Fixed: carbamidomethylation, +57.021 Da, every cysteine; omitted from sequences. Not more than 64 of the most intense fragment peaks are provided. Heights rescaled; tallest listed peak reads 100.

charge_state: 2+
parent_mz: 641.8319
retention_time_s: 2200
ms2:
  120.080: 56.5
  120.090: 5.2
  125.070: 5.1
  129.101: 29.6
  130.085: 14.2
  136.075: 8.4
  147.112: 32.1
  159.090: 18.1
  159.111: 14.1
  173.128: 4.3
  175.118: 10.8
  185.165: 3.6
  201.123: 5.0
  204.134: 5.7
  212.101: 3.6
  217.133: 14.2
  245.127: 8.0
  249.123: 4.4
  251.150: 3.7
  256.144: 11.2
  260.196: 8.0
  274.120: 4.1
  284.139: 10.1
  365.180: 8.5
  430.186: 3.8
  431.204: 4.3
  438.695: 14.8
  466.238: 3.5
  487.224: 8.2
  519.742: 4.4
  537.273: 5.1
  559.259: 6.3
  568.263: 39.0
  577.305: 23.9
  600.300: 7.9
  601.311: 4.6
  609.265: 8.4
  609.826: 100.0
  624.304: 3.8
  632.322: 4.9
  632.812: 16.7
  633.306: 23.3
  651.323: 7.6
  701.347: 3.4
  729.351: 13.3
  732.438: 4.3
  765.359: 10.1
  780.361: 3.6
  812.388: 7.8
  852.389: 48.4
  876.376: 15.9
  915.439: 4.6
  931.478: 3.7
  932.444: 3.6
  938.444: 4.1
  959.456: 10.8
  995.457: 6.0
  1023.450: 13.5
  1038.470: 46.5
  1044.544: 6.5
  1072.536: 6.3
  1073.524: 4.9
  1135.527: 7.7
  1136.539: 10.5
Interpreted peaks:
mz,ion
147.11,y1
260.20,y2
487.22,b4
600.30,b5
729.35,b6
365.18,b6++
876.38,b7
438.70,b7++
1023.45,b8
1136.54,b9
129.10,y1-H2O
130.09,y1-NH3
537.27,y4-NH3
995.46,y8-NH3
812.39,b7-CH4SO
430.19,b7-NH3++
959.46,b8-CH4SO
1072.54,b9-CH4SO
609.83,precursor-CH4SO++
632.81,precursor-H2O++
633.31,precursor-NH3++
120.08,Imm-F
Match: NRTDLEM(ox)FLK
Chance of being right: 90%
PTMs: oxidation on M7
Calculated monoisotopic mass: 1281.6387 Da
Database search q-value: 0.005
From protein: DRBM domain-containing protein (rde-4, G5EBF5)
Species: Caenorhabditis elegans
Order not shown by the fragments: N1-D4

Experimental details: Sampled organism(s): Caenorhabditis elegans. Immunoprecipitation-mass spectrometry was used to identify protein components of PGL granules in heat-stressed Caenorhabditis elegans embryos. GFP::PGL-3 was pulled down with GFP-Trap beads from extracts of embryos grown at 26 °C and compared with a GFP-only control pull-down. Sample conditions: material: embryos; treatment: heat stress (26 °C); extract: GFP-Trap immunoprecipitation. The peptides result from digestion with trypsin. Peptides were fragmented with HCD and the spectra were recorded on Orbitrap Exploris 480.